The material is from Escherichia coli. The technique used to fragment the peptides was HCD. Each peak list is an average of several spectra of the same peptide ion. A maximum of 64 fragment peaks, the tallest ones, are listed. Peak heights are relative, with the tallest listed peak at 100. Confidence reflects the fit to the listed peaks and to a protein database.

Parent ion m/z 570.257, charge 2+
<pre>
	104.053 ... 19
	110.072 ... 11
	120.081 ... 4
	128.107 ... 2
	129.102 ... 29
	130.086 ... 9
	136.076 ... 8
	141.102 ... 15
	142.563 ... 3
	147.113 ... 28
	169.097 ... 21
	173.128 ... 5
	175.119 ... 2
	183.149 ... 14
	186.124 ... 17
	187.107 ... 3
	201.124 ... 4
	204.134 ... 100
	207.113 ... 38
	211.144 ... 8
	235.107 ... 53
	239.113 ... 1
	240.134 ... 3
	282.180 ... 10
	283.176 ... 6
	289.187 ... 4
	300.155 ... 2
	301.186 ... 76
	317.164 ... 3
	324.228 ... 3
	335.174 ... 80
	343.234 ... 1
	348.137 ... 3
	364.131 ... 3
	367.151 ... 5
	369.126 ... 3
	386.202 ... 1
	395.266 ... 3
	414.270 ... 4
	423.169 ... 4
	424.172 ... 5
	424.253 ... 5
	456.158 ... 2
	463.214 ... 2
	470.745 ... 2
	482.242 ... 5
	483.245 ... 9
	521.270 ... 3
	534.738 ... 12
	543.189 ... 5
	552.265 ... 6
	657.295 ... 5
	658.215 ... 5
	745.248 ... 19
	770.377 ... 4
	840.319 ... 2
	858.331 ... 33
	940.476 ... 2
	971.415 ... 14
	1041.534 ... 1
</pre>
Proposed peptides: {"APILSDSSC[Cysteinyl]K": 0.99}
Mods: cysteinylation on C9
Chemical formula: C45H78N12O18S2
Monoisotopic mass: 1138.4998 Da
Matched intensity: 28%
Residues the ladder does not order: none
Peak labels: 129.10 is y1-H2O; 130.09 is y1-NH3; 141.10 is a2; 147.11 is y1; 169.10 is b2; 282.18 is b3; 324.23 is internal PIL; 369.13 is y2; 395.27 is b4; 456.16 is y3; 534.74 is y9++; 543.19 is y4; 658.22 is y5; 745.25 is y6; 840.32 is y7-H2O; 858.33 is y7; 971.42 is y8